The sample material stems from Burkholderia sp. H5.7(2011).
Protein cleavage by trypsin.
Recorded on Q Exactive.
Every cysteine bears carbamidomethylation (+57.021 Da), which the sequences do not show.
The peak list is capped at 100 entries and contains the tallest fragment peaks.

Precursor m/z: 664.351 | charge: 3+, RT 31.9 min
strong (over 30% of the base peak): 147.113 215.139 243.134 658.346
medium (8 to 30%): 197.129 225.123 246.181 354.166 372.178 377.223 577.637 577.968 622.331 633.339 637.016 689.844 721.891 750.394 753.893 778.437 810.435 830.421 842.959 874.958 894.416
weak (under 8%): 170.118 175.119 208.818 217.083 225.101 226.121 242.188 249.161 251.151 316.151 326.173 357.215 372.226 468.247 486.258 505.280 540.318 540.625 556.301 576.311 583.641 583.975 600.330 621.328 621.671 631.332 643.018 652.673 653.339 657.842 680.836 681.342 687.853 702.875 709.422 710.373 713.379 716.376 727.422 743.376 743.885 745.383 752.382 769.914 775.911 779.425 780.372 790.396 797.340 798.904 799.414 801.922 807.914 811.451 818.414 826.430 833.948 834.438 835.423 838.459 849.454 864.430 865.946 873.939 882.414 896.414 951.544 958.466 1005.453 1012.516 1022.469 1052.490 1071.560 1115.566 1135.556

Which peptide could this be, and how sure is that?
EIELKDKLQNM(ox)GAQMVK (99%)

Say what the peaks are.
[(147.113, "y1"), (215.139, "a2"), (225.123, "b2-H2O"), (242.188, "int(LK)"), (243.134, "b2"), (246.181, "y2"), (354.166, "b3-H2O"), (357.215, "int(LKD)"), (372.178, "b3"), (372.226, "int(KDK)"), (377.223, "y3"), (486.258, "int(ELKD)"), (505.280, "y4"), (540.625, "y14 3+"), (576.311, "y5"), (583.641, "y15 3+"), (583.975, "y15 3+ 13C"), (633.339, "y6"), (643.018, "parent-CH4SO 3+"), (657.842, "y12-CH4SO 2+"), (658.346, "parent-H2O 3+"), (680.836, "y12-H2O 2+"), (681.342, "y12-NH3 2+"), (689.844, "y12 2+"), (710.373, "b6-H2O"), (716.376, "y7-CH4SO"), (721.891, "y13-CH4SO 2+"), (743.885, "b13 2+"), (745.383, "y13-NH3 2+"), (753.893, "y13 2+"), (778.437, "y14-CH4SO 2+"), (780.372, "y7"), (798.904, "b14-H2O 2+"), (801.922, "y14-NH3 2+"), (807.914, "b14 2+"), (810.435, "y14 2+"), (830.421, "y8-CH4SO"), (838.459, "b7-H2O"), (842.959, "y15-CH4SO 2+"), (864.430, "b15-H2O 2+"), (865.946, "y15-H2O 2+"), (874.958, "y15 2+"), (894.416, "y8"), (951.544, "b8-H2O"), (1005.453, "y9-NH3"), (1022.469, "y9"), (1071.560, "y10-CH4SO"), (1135.556, "y10")]